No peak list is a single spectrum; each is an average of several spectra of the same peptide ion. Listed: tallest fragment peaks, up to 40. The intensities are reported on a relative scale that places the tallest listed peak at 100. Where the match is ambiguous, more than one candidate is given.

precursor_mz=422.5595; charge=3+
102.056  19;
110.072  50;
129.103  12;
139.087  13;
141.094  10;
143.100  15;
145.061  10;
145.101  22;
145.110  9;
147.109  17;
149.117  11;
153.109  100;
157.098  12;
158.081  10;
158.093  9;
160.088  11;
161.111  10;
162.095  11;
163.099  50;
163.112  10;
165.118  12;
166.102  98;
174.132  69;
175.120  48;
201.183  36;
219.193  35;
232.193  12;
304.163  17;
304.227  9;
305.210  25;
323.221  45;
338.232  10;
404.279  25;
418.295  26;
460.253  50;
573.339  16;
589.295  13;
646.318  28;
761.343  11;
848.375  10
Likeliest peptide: (+304.21)-ISN(+0.98)GEGVER 99%
Chemical formula: C45[13C]7H88N15[15N]O20
Share of listed intensity explained: 25%
Bond coverage: 7 of 8
From protein: Large ribosomal subunit protein bL19 (rplS, P0A7K6)
Position in protein: 64-72
Interpreted peaks: 102.056 = imm E, 158.093 = y1-NH3, 175.120 = y1, 304.163 = y2, 305.210 = tag ion, 418.295 = b1, 460.253 = y4, 589.295 = y5, 646.318 = y6, 761.343 = y7, 848.375 = y8

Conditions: Source organism: Escherichia coli. Fragmentation mode: HCD.